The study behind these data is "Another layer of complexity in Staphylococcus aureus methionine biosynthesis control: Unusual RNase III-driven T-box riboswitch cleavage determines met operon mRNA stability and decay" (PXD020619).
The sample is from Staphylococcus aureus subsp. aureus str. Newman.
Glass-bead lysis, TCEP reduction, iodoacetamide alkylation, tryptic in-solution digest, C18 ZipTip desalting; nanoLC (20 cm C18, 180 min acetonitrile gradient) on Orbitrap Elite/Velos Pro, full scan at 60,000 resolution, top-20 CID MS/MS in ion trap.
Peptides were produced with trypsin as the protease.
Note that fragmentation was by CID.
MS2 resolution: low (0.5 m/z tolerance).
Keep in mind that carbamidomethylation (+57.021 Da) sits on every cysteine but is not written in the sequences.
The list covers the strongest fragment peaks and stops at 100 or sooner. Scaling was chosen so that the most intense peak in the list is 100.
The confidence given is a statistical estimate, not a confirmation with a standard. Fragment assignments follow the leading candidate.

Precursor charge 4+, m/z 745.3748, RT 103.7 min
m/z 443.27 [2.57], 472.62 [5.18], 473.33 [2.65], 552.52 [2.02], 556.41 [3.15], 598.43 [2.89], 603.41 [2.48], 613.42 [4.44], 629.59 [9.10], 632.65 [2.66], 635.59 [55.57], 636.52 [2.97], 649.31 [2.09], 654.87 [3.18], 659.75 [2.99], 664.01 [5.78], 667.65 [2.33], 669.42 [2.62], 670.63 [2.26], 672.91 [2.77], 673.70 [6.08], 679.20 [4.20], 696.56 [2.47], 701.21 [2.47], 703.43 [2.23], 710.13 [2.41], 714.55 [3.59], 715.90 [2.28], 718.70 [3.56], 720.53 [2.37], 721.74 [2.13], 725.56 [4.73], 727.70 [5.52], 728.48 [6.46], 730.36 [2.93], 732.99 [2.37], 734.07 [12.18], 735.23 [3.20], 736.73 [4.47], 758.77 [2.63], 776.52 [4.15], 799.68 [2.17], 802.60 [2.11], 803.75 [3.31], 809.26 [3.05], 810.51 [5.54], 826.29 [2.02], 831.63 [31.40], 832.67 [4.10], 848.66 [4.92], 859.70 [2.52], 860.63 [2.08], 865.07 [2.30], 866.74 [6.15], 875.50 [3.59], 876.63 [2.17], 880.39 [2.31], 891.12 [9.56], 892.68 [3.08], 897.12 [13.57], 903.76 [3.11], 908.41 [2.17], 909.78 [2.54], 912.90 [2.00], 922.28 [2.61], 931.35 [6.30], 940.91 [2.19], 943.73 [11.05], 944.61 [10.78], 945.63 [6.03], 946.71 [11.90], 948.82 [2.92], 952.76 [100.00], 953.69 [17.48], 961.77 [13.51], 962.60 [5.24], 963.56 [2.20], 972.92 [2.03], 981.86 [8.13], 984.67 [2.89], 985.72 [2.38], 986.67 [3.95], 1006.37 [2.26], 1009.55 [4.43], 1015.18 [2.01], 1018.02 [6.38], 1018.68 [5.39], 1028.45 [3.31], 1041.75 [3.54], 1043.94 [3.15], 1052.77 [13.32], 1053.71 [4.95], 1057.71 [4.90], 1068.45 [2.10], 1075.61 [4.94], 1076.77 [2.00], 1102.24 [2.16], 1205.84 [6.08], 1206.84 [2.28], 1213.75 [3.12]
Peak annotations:
952.76: y16^2
635.59: y16^3
1052.77: y18^2
875.50: b9
1075.61: b11
943.73: y16-H2O^2
876.63: b9 13C
1076.77: b11 13C
Call: AAGADVQYVSIPSNGVWYDHIGIDK[Label:13C(6)15N(2)]ER[Label:13C(6)15N(4)]
Confidence in the match: 99%
Modified residues: a heavy SILAC label on K25 and a heavy SILAC label on R27 | Chemical formula: C120[13C]12H198N30[15N]6O42 | Theoretical neutral mass: 2977.4689 Da | Mass error: +0.4 ppm | Share of listed intensity explained: 32% | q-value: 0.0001 | Organism: Staphylococcus aureus | Precursor neutral mass: 2977.470 Da